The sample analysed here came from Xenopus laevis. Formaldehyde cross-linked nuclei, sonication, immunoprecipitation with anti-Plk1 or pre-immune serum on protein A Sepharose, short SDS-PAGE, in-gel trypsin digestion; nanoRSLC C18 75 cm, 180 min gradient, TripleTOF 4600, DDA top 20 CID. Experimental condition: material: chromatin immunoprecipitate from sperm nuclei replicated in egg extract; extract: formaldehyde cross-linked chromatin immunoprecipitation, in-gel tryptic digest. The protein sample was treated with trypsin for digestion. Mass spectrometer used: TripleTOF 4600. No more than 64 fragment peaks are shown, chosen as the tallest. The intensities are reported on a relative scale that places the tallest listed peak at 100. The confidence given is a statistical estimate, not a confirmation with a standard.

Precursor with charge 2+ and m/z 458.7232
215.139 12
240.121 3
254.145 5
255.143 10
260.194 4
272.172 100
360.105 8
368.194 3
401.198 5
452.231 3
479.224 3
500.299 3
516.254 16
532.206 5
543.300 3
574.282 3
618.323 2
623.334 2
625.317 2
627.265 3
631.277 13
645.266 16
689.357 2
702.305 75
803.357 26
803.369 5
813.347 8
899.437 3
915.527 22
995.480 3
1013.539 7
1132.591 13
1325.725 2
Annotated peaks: 272.172 y2 +PR; 631.277 y5 +DED; 702.305 y6 +A; 803.357 y7 +T; 215.139 b2 +LT; 401.198 b4 +AD; 645.266 b6 +ED; 255.143 y2-NH3; 627.265 b6-H2O; 360.105 DED internal
Best hit: LTADEDPR [0.99]
Chemical formula: C37H61N11O16; Error: +2.3 ppm; Explained intensity: 69%; Stretches of unproven order: E5-D6, P7-R8